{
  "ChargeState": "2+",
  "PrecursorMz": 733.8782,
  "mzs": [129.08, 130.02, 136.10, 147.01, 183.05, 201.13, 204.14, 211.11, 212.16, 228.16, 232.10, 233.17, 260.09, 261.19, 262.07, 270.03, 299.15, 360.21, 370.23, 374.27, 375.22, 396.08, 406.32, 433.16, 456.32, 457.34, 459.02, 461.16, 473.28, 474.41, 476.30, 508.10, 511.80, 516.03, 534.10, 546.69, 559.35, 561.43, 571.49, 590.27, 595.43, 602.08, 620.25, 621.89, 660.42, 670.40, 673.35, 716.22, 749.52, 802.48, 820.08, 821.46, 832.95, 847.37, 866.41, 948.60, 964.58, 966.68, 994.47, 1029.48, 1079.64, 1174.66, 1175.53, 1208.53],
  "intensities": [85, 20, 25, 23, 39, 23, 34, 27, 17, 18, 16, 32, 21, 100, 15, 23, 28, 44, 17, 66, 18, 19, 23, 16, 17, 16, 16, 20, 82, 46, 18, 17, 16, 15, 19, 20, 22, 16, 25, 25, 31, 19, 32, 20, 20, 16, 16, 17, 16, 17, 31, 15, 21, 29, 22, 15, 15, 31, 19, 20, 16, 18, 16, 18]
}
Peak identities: 129.08 = y1-H2O+, 147.01 = y1+, 183.05 = b2-H2O+, 201.13 = b2+, 204.14 = y2+, 260.09 = a3+, 261.19 = y3+, 270.03 = b3-H2O+, 360.21 = y4+, 473.28 = y5+, 590.27 = y12++, 620.25 = y6+, 749.52 = y7+, 802.48 = y8-H2O+, 847.37 = b9+, 948.60 = y9+, 994.47 = b10+
Possible peptides:
1. [Acetyl]-ASSSGSKAEFIVGGK (99%)
Error: +0.4 ppm
Share of listed intensity explained: 38%
Protein: Casein kinase I isoform alpha (Csnk1a1, Q8BK63)
Residues: 2-16
Taxon: Mus musculus
Precursor neutral mass: 1465.742 Da

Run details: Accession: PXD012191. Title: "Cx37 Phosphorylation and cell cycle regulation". Biological source: Mus musculus. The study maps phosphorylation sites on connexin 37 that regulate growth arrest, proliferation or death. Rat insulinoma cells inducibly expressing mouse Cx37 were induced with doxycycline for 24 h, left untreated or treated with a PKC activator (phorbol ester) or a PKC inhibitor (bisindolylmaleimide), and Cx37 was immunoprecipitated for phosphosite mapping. The sample: strain: iRin37-WT (rat insulinoma cell line); material: cells, immunoprecipitated Cx37 gel band; genotype: doxycycline-inducible wild type Cx37; time: 24 h doxycycline induction; extract: Cx37 immunoprecipitation, in-gel trypsin digest. Instrument: Orbitrap Fusion Lumos. Fragments were measured at unit resolution, so match them within 0.5 m/z.